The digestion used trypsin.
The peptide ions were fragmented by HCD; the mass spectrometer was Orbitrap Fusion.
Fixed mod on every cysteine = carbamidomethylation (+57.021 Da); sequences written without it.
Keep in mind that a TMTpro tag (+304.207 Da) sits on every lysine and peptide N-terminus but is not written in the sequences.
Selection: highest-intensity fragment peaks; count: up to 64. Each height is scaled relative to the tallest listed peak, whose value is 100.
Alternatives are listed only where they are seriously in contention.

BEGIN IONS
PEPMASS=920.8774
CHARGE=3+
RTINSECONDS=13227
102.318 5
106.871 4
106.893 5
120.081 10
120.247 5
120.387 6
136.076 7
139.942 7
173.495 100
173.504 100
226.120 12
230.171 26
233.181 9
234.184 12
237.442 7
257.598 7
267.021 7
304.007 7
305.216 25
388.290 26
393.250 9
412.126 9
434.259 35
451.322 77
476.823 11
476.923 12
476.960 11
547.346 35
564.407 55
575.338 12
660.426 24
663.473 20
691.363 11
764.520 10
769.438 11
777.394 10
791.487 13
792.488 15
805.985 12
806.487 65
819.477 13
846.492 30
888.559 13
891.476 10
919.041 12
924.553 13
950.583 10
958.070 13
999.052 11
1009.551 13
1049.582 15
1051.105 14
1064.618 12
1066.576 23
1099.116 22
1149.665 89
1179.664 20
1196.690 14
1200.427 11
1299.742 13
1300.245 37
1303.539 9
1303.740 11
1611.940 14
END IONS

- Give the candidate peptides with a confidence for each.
  1) ELLGEYGLKPQCTVIK | 0.99

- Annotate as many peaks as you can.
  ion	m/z
imm Y	136.076
internal PQ	226.120
cleaved tag	305.216
b1	434.259
y1	451.322
b2	547.346
y2	564.407
y7++	575.338
b3	660.426
y3	663.473
y4	764.520
y8++	791.487
b9++	806.487
b5	846.492
b11++	919.041
y5	924.553
y11++	958.070
b12++	999.052
b6	1009.551
b13++	1049.582
y13++	1051.105
b7	1066.576
b14++	1099.116
y7	1149.665
b8	1179.664

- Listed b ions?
  b1, b2, b3, b5, b6, b7, b8, b9, b11, b12, b13 and b14.

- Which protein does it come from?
  Ubiquitin-like protein ISG15 (Isg15, Q64339), residues 133 to 148.

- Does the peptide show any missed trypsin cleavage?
  There are none.